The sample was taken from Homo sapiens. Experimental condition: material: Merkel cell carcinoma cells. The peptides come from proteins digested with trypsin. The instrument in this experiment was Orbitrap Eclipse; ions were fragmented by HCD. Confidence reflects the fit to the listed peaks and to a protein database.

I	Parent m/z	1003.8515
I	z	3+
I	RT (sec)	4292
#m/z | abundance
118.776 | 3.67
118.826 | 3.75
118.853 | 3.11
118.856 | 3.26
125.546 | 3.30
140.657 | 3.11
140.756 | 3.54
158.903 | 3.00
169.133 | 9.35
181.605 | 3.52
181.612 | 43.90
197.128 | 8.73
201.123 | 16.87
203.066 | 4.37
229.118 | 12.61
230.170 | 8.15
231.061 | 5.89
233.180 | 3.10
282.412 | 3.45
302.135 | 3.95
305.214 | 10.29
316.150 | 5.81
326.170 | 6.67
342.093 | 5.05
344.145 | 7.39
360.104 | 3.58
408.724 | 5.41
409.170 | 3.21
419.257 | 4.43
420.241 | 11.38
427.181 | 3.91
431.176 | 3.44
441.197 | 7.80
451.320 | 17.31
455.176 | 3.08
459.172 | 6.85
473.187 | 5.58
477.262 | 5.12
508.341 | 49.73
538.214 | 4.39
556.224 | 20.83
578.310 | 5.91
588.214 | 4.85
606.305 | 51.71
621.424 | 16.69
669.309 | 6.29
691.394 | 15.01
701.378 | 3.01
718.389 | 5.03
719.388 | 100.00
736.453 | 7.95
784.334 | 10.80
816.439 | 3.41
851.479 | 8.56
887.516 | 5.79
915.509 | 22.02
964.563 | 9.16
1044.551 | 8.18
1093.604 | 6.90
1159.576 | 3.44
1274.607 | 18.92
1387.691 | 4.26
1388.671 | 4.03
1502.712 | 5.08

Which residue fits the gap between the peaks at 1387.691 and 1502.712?
A gap of 115.021 fits aspartate (D), residue mass 115.027.

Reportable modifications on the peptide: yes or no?
Yes, it carries a TMTpro tag on the N-terminus and a TMTpro tag on K22.

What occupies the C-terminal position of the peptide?
Lysine, i.e. K.

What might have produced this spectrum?
(+304.21)-DGELPVEDDIDLSDVELDDLGK(+304.21), probability 99%

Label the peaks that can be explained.
internal-PV-CO	169.133
internal-PV	197.128
internal-LS	201.123
internal-SD	203.066
internal-VE	229.118
internal-DD	231.061
internal-SDV	302.135
whole tag	305.214
internal-DLS	316.150
internal-PVE	326.170
internal-EDD-H2O	342.093
internal-VED	344.145
internal-EDD	360.104
b1+	420.241
internal-DLSD	431.176
internal-PVED	441.197
y1+	451.320
internal-VEDD	459.172
internal-EDDI	473.187
b2+	477.262
y2+	508.341
internal-PVEDD	556.224
a3+	578.310
b3+	606.305
y3+	621.424
internal-PVEDDI	669.309
a4+	691.394
b4-H2O+	701.378
b4+	719.388
y4+	736.453
b5+	816.439
y5+	851.479
a6+	887.516
b6+	915.509
y6+	964.563
b7+	1044.551
y7+	1093.604
b8+	1159.576
b9+	1274.607
b10+	1387.691
b11+	1502.712

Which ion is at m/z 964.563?
Peak m/z 964.563 -> y6+: the last 6 residues (LDDLGK), charge 1+.

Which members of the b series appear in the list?
b1, b2, b3, b4, b5, b6, b7, b8, b9, b10 and b11.

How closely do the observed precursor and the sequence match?
Theory gives m/z 1003.8476; the error is then +3.9 ppm.

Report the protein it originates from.
Protein disulfide-isomerase A6 (PDIA6, Q15084), residues 416 to 437.